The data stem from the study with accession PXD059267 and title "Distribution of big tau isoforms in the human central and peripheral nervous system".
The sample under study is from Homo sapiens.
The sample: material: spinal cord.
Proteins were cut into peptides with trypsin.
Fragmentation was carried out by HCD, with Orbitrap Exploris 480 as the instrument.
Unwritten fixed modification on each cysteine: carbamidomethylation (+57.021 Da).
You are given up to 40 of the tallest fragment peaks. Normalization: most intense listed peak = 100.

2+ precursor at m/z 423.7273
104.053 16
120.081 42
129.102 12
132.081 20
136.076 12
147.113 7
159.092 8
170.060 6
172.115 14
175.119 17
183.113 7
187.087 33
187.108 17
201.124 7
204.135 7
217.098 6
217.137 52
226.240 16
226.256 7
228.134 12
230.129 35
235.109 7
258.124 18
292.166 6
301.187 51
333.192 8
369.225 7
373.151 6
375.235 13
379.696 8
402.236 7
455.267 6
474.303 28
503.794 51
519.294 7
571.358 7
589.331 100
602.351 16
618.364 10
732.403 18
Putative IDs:
  AWDVTVR (high, 95%)
Molecular formula: C38H59N11O11; Calculated mass: 845.4396 Da; Precursor mass error: +0.6 ppm; Share of listed intensity explained: 32%; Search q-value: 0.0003; Protein match: Glycogen phosphorylase, muscle form (PYGM, P11217); Residues: 365-371; Neutral mass: 845.440 Da; Order not fixed by the main ion series: A1-W2, T5-V6
Labelled peaks: 175.119 (y(1)), 375.235 (y(3)), 474.303 (y(4)), 589.331 (y(5)), 258.124 (b(2)), 373.151 (b(3)), 379.696 (y(6)-NH3++), 230.129 (a(2)), 159.092 (imm. W)